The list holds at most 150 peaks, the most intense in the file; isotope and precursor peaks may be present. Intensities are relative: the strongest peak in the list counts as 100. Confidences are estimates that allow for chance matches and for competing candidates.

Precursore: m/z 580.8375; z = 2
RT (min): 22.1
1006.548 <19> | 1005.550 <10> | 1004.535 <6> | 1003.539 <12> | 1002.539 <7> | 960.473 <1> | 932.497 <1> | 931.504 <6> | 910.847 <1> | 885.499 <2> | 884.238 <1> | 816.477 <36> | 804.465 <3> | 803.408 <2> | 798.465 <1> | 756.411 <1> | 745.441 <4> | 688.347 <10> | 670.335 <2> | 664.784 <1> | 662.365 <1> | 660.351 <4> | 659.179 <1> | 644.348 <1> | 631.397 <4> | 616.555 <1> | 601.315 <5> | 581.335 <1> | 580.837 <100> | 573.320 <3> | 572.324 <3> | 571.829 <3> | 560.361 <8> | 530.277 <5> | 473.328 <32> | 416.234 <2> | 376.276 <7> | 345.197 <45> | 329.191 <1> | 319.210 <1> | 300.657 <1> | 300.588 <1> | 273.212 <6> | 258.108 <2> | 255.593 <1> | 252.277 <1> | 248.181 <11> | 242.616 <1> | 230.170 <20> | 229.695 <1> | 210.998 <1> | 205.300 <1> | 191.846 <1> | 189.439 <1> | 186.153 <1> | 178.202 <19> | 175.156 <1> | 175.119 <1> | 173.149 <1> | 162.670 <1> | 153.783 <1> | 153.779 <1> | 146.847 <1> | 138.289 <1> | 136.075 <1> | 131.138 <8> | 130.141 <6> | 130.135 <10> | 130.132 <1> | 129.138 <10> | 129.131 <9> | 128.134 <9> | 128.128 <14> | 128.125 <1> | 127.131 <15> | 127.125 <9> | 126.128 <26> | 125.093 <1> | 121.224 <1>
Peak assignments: 376.276 = y1+, 473.328 = y2+, 560.361 = y3+, 631.397 = y4+, 745.441 = y5+, 816.477 = y6+, 345.197 = b1+, 416.234 = b2+, 530.277 = b3+, 601.315 = b4+, 688.347 = b5+, 798.465 = y6-H2O+, 670.335 = b5-H2O+, 573.320 = a4+, 660.351 = a5+, 571.829 = parent-H2O++, 572.324 = parent-NH3++, 580.837 = parent++, 230.170 = whole tag, 126.128 = reporter ion, 127.125 = reporter ion, 127.131 = reporter ion, 128.125 = reporter ion, 128.128 = reporter ion, 128.134 = reporter ion, 129.131 = reporter ion, 129.138 = reporter ion, 130.132 = reporter ion, 130.135 = reporter ion, 130.141 = reporter ion, 131.138 = reporter ion, 581.335 = parent++ 13C
Call: [TMT6plex]-N[Deamidated]ANASPK[TMT6plex] (0.99)
PTMs: a TMT 6/10/11-plex tag on the N-terminus, deamidation on N1 and a TMT 6/10/11-plex tag on K7
Monoisotopic mass: 1159.6603 Da
Bond coverage: 6 of 6

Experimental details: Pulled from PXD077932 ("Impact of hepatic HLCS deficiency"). Organism(s): Mus musculus. Sample details: run type: fraction series; material: liver; genotype: Hlcs floxed; time: 24 h fasted; tmt mix: eGFP-injected control and iCre-injected Hlcs liver knockout; fraction: 17. Peptides were produced with trypsin as the protease. Precursors were fragmented using HCD; instrument: Orbitrap Fusion Lumos.